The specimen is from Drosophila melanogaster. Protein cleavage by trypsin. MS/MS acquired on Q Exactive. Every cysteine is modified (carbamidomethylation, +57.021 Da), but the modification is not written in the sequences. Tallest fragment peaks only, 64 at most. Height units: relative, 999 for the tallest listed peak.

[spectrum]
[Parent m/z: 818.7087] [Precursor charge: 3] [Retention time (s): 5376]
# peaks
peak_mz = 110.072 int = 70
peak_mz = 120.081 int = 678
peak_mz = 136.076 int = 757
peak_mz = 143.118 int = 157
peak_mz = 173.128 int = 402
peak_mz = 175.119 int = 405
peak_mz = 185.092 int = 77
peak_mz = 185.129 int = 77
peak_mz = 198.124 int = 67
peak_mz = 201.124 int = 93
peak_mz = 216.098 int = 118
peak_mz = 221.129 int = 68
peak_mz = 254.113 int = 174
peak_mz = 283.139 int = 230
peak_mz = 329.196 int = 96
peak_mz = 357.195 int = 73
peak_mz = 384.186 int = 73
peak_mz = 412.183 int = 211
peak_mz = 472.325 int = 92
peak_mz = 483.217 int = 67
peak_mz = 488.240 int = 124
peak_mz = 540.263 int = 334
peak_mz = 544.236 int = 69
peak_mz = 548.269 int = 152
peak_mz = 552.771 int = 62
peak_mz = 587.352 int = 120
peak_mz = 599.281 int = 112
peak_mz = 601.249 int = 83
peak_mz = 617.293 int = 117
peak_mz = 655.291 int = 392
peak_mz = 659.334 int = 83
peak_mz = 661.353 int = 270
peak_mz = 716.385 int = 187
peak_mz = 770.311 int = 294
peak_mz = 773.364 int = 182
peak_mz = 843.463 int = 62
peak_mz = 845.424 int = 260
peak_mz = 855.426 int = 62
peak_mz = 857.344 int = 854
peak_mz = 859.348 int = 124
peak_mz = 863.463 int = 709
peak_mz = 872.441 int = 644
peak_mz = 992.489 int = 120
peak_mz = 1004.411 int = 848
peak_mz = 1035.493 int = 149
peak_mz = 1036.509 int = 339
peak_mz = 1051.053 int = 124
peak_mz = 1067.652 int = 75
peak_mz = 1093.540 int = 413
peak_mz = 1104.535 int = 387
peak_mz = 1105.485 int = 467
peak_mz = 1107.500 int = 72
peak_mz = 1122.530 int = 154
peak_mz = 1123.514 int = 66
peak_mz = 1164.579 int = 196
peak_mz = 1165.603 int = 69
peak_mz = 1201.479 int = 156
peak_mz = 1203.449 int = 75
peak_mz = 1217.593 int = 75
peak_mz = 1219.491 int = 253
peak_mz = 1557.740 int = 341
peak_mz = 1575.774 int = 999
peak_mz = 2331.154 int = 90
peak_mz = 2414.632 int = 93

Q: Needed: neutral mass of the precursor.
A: 2453.104 Da, found by subtracting 1.00728 from the m/z and multiplying the difference by 3.

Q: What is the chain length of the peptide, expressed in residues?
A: Residues: 20.

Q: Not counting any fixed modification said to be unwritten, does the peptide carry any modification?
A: Nope.

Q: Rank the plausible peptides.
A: FLNHFNVYSINTFSDDSMFR
Match probability: 0.99

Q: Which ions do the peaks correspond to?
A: imm(H) 110.07; imm(F) 120.08; imm(Y) 136.08; internal-SI-CO 173.13; y1 175.12; internal-SI 201.12; internal-NT 216.10; b3-H2O 357.20; y4 540.26; y9-H2O^2+ 544.24; b9-H2O^2+ 552.77; y10-H2O^2+ 601.25; y5 655.29; b5 659.33; y6 770.31; b6 773.36; b7-NH3 855.43; y7 857.34; b7 872.44; y8 1004.41; b8 1035.49; b9-H2O 1104.54; b9 1122.53; y10-H2O 1201.48; b10-H2O 1217.59; y10 1219.49

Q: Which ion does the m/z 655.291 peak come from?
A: mz=655.291; ion=y5; description=the last 5 residues (DSMFR), charge 1+

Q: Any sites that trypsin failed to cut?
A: Missed cleavages: none.

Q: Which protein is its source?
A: Dynein heavy chain at 62B (Dhc62B, Q7KVA7), residues 2041 to 2060.